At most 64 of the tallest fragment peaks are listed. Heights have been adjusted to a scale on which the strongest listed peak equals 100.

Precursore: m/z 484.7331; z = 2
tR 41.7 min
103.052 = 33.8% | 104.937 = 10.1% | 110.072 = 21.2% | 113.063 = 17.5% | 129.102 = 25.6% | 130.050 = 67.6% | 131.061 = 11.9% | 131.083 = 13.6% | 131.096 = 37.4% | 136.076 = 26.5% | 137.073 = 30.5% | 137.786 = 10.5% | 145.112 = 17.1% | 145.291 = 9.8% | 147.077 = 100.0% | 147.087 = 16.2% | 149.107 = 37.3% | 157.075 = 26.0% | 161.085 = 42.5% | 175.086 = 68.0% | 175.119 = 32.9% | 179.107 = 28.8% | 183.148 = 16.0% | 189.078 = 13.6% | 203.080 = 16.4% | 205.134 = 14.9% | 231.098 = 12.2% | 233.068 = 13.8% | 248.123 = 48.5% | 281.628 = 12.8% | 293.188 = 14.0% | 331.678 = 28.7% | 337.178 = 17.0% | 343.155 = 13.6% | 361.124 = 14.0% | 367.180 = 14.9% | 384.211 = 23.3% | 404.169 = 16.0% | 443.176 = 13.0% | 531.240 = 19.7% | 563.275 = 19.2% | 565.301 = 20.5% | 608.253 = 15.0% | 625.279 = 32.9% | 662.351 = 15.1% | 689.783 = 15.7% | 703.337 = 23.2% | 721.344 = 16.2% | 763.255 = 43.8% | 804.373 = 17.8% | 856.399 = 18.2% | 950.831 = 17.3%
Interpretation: EHHGFITQ
Reliability: fairly high, 95%
Alternatives: n/a
Mods: none; Precursor error: +0.5 ppm; Intensity explained: 29%; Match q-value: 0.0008; Taxon: Physcomitrium patens; Neutral mass: 967.452 Da; Cleavage: one end was not made by the enzyme; Order not fixed by the main ion series: E1-H3
Explained peaks: [(147.077, "y1"), (248.123, "y2"), (565.301, "y5"), (404.169, "b3"), (231.098, "b4++"), (608.253, "b5"), (721.344, "b6"), (130.050, "y1-NH3"), (443.176, "b4-H2O"), (703.337, "b6-H2O"), (804.373, "b7-H2O"), (110.072, "immonium H")]

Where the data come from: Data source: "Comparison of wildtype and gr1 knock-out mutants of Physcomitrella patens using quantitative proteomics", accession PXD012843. Sample origin: Physcomitrium patens. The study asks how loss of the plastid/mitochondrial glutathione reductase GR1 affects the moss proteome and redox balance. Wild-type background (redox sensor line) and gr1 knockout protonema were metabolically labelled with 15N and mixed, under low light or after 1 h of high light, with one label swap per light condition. Sample details: material: protonema; treatment: low light; mixed genotypes: wild type background (plastid roGFP2 sensor line) and gr1 knockout. Enzyme: trypsin. Acquired on Q Exactive with HCD.